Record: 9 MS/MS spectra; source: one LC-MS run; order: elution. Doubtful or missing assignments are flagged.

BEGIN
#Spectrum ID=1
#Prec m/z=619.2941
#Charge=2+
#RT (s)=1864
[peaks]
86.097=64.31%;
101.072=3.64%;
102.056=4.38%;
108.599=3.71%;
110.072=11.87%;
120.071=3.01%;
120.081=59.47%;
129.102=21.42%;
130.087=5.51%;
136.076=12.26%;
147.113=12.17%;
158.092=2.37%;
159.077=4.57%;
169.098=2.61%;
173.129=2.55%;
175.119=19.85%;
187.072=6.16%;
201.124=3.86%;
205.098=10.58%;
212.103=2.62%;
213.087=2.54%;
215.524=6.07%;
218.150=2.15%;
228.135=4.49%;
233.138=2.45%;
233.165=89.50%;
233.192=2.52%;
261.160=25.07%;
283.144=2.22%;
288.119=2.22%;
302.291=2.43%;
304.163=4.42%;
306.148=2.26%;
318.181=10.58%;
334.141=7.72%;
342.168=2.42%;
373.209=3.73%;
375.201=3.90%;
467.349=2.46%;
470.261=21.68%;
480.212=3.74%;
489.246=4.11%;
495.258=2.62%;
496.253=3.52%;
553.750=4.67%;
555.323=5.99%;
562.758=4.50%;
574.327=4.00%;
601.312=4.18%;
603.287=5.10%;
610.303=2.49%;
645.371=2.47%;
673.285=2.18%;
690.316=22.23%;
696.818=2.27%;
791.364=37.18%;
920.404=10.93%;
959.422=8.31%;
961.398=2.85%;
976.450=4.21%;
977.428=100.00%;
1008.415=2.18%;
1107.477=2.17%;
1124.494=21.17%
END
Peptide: IFGQ(+0.98)TSNNAER (99%)
Elemental formula: C51H80N16O20
Species: Ectocarpus siliculosus
Interpreted peaks: 175.119 y1+; 304.163 y2+; 375.201 y3+; 489.246 y4+; 603.287 y5+; 690.316 y6+; 791.364 y7+; 920.404 y8+; 977.428 y9+; 1124.494 y10+; 562.758 y10++; 261.160 b2+; 318.181 b3+; 158.092 y1-NH3+; 673.285 y6-NH3+; 959.422 y9-H2O+; 480.212 y9-H2O++; 1107.477 y10-NH3+; 553.750 y10-H2O++; 233.165 a2+; 159.077 internal GQ(+0.98)-CO; 187.072 internal GQ(+0.98); 205.098 internal FG; 288.119 internal GQ(+0.98)T; 334.141 internal FGQ(+0.98); 86.097 immonium L/I; 102.056 immonium E; 120.081 immonium F

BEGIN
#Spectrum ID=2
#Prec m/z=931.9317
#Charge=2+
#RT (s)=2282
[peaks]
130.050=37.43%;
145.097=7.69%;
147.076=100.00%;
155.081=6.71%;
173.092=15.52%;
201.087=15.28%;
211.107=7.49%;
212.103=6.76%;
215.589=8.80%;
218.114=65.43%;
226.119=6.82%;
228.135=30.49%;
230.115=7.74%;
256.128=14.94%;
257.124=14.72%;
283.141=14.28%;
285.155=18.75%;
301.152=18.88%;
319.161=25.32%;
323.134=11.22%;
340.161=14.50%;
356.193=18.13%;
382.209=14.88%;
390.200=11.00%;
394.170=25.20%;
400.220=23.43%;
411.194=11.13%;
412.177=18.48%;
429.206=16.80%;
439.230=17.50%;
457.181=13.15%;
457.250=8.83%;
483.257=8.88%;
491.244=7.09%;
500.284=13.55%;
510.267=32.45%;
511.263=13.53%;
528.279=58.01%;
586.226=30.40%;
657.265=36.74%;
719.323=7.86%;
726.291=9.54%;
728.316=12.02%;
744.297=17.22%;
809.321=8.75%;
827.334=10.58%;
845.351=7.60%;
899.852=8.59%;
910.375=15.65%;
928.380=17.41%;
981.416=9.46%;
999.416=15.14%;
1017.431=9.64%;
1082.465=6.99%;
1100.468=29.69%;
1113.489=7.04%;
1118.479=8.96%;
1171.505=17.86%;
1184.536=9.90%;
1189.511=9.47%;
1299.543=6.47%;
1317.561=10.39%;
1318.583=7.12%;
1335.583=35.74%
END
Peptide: VQGATAPGC(+71.04)QEASTTATAQ (70%) / other (30%)
Interpreted peaks: 147.076 y1+; 218.114 y2+; 319.161 y3+; 390.200 y4+; 491.244 y5+; 1335.583 y13+; 228.135 b2+; 285.155 b3+; 356.193 b4+; 528.279 b6+; 1184.536 b12+; 130.050 y1-NH3+; 201.087 y2-NH3+; 301.152 y3-H2O+; 211.107 b2-NH3+; 439.230 b5-H2O+; 510.267 b6-H2O+; 500.284 a6+; 145.097 internal AT-CO; 155.081 internal PG; 173.092 internal AT; 212.103 internal GAT-H2O; 226.119 internal APG; 230.115 internal GAT; 257.124 internal QGA; 586.226 internal PGC(+71.04)QE; 657.265 internal PGC(+71.04)QEA

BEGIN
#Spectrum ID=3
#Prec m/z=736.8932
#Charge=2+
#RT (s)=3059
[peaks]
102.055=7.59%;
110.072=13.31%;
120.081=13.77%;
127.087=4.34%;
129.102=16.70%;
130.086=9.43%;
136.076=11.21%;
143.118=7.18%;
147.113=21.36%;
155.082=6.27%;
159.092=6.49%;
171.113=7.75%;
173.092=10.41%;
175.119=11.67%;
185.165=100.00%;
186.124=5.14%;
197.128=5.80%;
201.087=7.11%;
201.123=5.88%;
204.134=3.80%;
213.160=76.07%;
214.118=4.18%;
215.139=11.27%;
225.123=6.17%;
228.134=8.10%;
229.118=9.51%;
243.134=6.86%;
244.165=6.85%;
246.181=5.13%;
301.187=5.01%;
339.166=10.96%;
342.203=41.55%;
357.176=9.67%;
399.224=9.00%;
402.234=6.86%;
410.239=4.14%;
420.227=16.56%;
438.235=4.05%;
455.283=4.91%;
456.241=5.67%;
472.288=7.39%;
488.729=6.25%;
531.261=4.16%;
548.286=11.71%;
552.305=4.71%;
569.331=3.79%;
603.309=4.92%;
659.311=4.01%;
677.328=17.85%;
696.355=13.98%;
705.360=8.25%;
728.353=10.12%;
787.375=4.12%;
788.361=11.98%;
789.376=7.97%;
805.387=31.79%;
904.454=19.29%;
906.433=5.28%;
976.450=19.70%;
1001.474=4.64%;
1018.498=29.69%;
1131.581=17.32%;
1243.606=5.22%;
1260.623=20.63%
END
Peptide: LVELNVQEQC(+71.04)VK (90%)
Elemental formula: C63H109N17O21S
Species: Ectocarpus siliculosus
Interpreted peaks: 147.113 y1+; 246.181 y2+; 420.227 y3+; 548.286 y4+; 677.328 y5+; 805.387 y6+; 904.454 y7+; 1018.498 y8+; 1131.581 y9+; 1260.623 y10+; 213.160 b2+; 342.203 b3+; 455.283 b4+; 569.331 b5+; 129.102 y1-H2O+; 130.086 y1-NH3+; 531.261 y4-NH3+; 659.311 y5-H2O+; 787.375 y6-H2O+; 788.361 y6-NH3+; 1001.474 y8-NH3+; 1243.606 y10-NH3+; 552.305 b5-NH3+; 185.165 a2+; 186.124 internal NV-CO; 201.123 internal VE-CO; 214.118 internal NV; 215.139 internal EL-CO; 225.123 internal EL-H2O; 228.134 internal LN; 229.118 internal VE; 243.134 internal EL; 339.166 internal ELN-H2O; 357.176 internal ELN; 102.055 immonium E

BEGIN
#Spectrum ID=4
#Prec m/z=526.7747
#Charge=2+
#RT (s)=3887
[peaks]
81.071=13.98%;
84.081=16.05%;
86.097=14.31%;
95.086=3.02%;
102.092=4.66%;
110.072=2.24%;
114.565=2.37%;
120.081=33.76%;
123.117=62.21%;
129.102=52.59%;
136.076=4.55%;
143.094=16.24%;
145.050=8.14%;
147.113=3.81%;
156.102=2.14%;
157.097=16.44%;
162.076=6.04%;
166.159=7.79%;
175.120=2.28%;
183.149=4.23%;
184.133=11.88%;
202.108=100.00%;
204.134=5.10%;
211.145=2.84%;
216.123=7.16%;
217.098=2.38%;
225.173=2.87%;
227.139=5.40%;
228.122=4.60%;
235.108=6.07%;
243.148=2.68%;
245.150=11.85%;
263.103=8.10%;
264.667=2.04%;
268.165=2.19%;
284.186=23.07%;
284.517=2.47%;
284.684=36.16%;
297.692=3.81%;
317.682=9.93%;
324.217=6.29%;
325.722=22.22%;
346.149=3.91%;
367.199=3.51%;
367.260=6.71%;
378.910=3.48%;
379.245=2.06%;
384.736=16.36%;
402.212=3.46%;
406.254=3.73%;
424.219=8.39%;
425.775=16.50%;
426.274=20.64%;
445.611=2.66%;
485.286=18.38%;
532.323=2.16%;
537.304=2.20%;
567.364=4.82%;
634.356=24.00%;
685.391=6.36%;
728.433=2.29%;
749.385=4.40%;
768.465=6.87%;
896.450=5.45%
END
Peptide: GVFDPLGYGK (99%)
Elemental formula: C50H73N11O14
Species: Ectocarpus siliculosus
Interpreted peaks: 147.113 y1+; 204.134 y2+; 367.199 y3+; 424.219 y4+; 537.304 y5+; 634.356 y6+; 317.682 y6++; 749.385 y7+; 896.450 y8+; 157.097 b2+; 129.102 a2+; 268.165 internal PLG; 84.081 immonium K-NH3; 86.097 immonium L/I; 120.081 immonium F; 136.076 immonium Y

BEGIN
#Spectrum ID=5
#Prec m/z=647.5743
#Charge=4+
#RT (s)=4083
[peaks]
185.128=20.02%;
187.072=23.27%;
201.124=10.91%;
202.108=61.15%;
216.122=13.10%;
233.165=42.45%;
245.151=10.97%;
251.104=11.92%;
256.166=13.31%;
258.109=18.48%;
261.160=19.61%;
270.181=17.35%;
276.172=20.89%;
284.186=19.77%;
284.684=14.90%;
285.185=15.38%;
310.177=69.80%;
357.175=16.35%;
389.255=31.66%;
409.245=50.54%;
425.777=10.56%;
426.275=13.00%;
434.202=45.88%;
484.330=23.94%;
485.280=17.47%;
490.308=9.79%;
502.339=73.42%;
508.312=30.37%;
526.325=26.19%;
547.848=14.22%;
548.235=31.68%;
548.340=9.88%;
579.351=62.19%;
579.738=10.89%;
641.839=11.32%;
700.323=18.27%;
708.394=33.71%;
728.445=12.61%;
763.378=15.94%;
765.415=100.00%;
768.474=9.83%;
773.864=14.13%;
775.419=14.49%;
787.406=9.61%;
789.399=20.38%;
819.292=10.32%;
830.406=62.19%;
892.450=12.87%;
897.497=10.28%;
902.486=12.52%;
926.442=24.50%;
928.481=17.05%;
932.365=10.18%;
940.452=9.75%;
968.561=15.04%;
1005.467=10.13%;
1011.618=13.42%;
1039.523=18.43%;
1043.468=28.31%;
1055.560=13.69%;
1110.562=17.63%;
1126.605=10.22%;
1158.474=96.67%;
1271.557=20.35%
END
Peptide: LFKLPELERDC(+57.02)ED(+14.02)YGEAVVYK (20%) / LFKLPELER(+14.02)DC(+57.02)EDYGEAVVYK (20%) / LFKLPELERD(+14.02)C(+57.02)EDYGEAVVYK (20%) / LFKLPELE(+14.02)RDC(+57.02)EDYGEAVVYK (10%) / other (30%)
Localization is not certain.
Interpreted peaks for the leading candidate: 310.177 y2+; 409.245 y3+; 508.312 y4+; 579.351 y5+; 708.394 y6+; 765.415 y7+; 928.481 y8+; 1043.468 y17++; 261.160 b2+; 389.255 b3+; 502.339 b4+; 830.406 b13++; 940.452 b15++; 484.330 b4-H2O+; 233.165 a2+; 187.072 internal GE; 258.109 internal GEA; 270.181 internal AVV; 276.172 internal FK; 357.175 internal GEAV

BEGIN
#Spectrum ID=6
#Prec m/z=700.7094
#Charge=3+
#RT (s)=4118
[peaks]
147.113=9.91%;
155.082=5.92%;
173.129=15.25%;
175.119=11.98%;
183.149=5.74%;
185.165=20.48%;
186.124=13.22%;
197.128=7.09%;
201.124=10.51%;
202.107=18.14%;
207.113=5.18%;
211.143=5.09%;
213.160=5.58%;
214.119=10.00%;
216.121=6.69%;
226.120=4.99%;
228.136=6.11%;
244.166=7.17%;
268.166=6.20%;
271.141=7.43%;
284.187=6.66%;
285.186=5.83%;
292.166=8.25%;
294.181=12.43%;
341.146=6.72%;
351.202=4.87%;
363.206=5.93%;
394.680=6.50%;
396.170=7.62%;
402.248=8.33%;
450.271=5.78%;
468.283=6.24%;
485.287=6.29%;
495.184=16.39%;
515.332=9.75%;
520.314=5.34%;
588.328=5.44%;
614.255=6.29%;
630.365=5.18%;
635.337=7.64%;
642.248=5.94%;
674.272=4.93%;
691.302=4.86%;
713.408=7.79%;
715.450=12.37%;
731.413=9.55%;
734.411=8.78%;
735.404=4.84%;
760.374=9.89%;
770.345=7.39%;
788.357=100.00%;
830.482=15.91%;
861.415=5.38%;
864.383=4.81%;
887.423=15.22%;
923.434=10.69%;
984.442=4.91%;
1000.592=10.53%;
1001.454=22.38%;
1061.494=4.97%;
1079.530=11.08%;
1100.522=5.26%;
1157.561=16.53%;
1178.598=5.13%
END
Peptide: YKAPGITVIGVNVPH(+15.99)EDFK (70%) / other (30%)
Interpreted peaks: 147.113 y1+; 294.181 y2+; 691.302 y5+; 788.357 y6+; 394.680 y6++; 887.423 y7+; 1001.454 y8+; 1100.522 y9+; 1157.561 y10+; 292.166 b2+; 363.206 b3+; 630.365 b6+; 731.413 b7+; 830.482 b8+; 1000.592 b10+; 674.272 y5-NH3+; 770.345 y6-H2O+; 984.442 y8-NH3+; 713.408 b7-H2O+; 155.082 internal PG; 173.129 internal TV-CO; 185.165 internal VI-CO; 186.124 internal VN-CO; 197.128 internal VP; 201.124 internal TV; 213.160 internal VI; 214.119 internal VN; 226.120 internal APG; 268.166 internal PGI; 271.141 internal GVN; 468.283 internal PGITV; 495.184 internal PH(+15.99)ED; 642.248 internal PH(+15.99)EDF

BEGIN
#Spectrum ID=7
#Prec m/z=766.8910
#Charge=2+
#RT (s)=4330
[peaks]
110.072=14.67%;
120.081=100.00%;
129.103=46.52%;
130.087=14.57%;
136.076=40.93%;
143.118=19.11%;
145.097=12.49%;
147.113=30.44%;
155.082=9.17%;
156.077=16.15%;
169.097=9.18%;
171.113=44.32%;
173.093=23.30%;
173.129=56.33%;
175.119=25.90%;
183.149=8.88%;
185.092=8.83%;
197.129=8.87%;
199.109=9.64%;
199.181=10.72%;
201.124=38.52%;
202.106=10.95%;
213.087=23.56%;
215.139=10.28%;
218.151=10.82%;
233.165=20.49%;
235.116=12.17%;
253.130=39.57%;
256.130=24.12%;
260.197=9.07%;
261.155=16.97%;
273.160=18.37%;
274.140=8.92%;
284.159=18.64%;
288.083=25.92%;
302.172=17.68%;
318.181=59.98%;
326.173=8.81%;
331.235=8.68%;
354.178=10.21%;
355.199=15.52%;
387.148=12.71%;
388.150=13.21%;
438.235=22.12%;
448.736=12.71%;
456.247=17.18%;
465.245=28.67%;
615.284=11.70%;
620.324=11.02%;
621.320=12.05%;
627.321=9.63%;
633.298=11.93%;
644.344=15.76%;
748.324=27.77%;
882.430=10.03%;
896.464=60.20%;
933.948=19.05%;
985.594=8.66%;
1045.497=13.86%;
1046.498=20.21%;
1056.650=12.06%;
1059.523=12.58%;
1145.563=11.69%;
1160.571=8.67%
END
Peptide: SITATYPALNFTPH (99%)
Elemental formula: C71H105N17O21
Interpreted peaks: 156.077 y1+; 253.130 y2+; 354.178 y3+; 615.284 y5+; 896.464 y8+; 448.736 y8++; 1059.523 y9+; 1160.571 y10+; 201.124 b2+; 302.172 b3+; 284.159 b3-H2O+; 355.199 b4-H2O+; 456.247 b5-H2O+; 173.129 a2+; 256.130 internal TAT-H2O; 274.140 internal TAT; 644.344 internal PALNFT; 110.072 immonium H; 120.081 immonium F; 136.076 immonium Y

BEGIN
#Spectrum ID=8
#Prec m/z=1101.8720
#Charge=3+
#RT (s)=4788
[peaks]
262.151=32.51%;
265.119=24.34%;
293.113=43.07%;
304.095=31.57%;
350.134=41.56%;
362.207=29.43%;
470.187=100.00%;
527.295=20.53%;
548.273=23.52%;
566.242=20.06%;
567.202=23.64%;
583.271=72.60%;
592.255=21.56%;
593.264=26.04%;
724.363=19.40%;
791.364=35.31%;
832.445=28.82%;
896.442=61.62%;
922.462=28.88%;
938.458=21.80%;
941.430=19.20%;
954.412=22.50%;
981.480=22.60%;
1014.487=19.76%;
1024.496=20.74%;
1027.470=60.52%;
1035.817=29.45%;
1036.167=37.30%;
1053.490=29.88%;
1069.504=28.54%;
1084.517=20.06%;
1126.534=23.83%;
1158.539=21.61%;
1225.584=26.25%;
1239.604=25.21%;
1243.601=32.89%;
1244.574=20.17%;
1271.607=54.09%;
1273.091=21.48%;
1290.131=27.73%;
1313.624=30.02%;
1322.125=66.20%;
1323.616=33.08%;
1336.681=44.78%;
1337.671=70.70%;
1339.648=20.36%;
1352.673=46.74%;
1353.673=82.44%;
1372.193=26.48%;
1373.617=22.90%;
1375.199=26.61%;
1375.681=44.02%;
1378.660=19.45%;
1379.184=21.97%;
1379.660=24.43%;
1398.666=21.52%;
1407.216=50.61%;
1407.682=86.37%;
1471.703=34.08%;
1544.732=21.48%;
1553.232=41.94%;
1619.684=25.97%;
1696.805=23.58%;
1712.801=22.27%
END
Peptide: VVYEGLTGGLDFLKDDENINSQPFM(+15.99)RW(+15.99)K (30%) / VVYEGLTGGLDFLKDDENINSQP(+15.99)FM(+15.99)RWK (10%) / other (60%)
Localization is not certain.
Interpreted peaks for the leading candidate: 896.442 y6+; 1024.496 y7+; 1225.584 y9+; 791.364 y12++; 1696.805 y13+; 1271.607 y21++; 1322.125 y22++; 1378.660 y23++; 1471.703 y25++; 1553.232 y26++; 1035.817 y26+++; 362.207 b3+; 548.273 b5+; 832.445 y6-CH4SO+; 1239.604 y21-CH4SO++; 1290.131 y22-CH4SO++; 1313.624 y22-NH3++; 1398.666 y24-NH3++; 1544.732 y26-NH3++; 1244.574 b23-NH3++; 350.134 internal YEG

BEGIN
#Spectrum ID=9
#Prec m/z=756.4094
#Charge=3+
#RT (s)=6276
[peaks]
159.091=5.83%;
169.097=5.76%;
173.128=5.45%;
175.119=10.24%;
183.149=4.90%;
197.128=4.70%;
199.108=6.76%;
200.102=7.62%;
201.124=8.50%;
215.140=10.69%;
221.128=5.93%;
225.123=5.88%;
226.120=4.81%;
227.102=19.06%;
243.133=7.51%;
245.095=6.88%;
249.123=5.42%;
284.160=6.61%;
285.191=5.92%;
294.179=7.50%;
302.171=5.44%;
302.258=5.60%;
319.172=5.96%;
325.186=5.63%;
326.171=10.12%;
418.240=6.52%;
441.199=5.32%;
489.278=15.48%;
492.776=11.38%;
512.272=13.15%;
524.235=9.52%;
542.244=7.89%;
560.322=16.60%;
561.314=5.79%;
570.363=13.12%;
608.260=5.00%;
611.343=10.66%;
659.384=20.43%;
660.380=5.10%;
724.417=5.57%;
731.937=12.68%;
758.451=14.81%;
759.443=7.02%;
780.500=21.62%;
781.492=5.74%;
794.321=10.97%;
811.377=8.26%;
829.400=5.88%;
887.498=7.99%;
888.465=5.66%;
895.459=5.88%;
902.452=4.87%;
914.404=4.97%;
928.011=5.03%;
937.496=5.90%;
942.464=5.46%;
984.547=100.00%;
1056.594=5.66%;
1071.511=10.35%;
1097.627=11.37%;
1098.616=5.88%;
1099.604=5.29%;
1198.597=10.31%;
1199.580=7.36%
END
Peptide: Q(+0.98)LDTTPATIEVLPEVVAAVSGR (99%)
Elemental formula: C99H167N25O35
Species: Ectocarpus siliculosus
Interpreted peaks: 175.119 y1+; 319.172 y3+; 418.240 y4+; 489.278 y5+; 560.322 y6+; 659.384 y7+; 758.451 y8+; 887.498 y9+; 984.547 y10+; 492.776 y10++; 1097.627 y11+; 243.133 b2+; 829.400 b8+; 942.464 b9+; 1071.511 b10+; 225.123 b2-H2O+; 441.199 b4-H2O+; 542.244 b5-H2O+; 811.377 b8-H2O+; 215.140 a2+; 169.097 internal PA; 199.108 internal TP; 227.102 internal PE; 326.171 internal PEV; 512.272 internal PATIE; 611.343 internal PATIEV

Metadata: The sample was taken from Ectocarpus siliculosus. Sample conditions: strain: Ec32; material: histones from isolated nuclei; extract: acid-extracted histones, SDS-PAGE gel band, protease digest. Proteins were digested with trypsin. Recorded with HCD fragmentation (instrument: Q Exactive HF-X).